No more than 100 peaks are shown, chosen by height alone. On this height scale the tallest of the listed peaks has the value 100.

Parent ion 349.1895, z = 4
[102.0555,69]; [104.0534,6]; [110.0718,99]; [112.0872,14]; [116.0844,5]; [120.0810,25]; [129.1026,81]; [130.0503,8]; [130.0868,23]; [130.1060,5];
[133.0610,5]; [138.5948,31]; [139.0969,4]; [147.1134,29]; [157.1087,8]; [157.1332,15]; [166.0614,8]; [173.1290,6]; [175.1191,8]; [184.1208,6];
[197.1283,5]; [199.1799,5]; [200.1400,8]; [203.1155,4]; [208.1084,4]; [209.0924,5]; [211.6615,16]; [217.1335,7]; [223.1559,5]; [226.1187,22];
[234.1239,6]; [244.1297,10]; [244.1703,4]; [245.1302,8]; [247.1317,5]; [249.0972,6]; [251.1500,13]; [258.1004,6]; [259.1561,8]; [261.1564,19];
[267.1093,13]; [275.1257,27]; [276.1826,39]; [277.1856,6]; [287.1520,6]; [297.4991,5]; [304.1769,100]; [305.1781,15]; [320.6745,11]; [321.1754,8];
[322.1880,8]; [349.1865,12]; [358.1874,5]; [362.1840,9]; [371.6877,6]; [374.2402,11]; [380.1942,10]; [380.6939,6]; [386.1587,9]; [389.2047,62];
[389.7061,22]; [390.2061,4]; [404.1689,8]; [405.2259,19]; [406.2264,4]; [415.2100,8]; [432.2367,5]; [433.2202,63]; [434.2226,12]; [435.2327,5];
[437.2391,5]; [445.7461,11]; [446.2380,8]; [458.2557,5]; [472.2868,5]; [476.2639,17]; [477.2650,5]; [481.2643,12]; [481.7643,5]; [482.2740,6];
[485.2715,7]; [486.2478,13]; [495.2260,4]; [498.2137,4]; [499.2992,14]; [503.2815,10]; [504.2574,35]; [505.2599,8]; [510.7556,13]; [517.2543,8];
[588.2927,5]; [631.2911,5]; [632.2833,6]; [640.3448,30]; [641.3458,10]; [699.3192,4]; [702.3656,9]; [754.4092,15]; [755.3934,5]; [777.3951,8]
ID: RFEAIHHELNK [confident, 99%]
Elemental formula: C62H96N20O17; Mass error: +1.9 ppm; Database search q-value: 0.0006; Source protein: Disks large homolog 5 (DLG5, Q8TDM6); Position in protein: 375-385; Species: Homo sapiens
Annotation:
b2	304.1769
imm H	110.0718
y1-H2O	129.1026
imm E	102.0555
b3	433.2202
y6++	389.2047
a2	276.1826
b4	504.2574
y5	640.3448
y1	147.1134
internal HH	275.1257
imm F	120.0810
y1-NH3	130.0868
y6++ M+1	389.7061
a3	405.2259
y2	261.1564
a4	476.2639
b2 M+1	305.1781
imm R-NH3	112.0872
b4-H2O	486.2478
internal IH	251.1500
b8++	510.7556
internal HE	267.1093
b3 M+1	434.2226
y8++	481.2643
precursor++++	349.1865
y3	374.2402
y5++	320.6745
y7++	445.7461
y2-NH3	244.1297
y6-H2O++	380.1942
y4	503.2815
y5 M+1	641.3458
internal HHE-H2O	386.1587
b7++	446.2380
internal HHE	404.1689
b4 M+1	505.2599
y6	777.3951
internal AIH	322.1880
y5++ M+1	321.1754
b3-H2O	415.2100
internal IHHE	517.2543
y4-H2O	485.2715
y6-H2O++ M+1	380.6939
a2 M+1	277.1856
b2-NH3	287.1520
internal HE-H2O	249.0972
y7+++	297.4991
a4 M+1	477.2650
y1-H2O M+1	130.1060
internal HH-CO	247.1317
y8++ M+1	481.7643
internal IH-CO	223.1559
b3-H2O++	208.1084
a3 M+1	406.2264
y6++ M+2	390.2061

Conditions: The specimen is from Homo sapiens. The study examines the germline-specific RNA helicase DDX4, which forms cytoplasmic ribonucleoprotein granules in tumors, and identifies its interacting proteins. DDX4 was immunoprecipitated in duplicate and compared with a control IgG immunoprecipitation, followed by LC-MS/MS. Conditions of this sample: treatment: anti-DDX4 immunoprecipitation; extract: immunoprecipitate. Digestion was done with trypsin. Instrument and fragmentation method: LTQ Orbitrap Elite, HCD.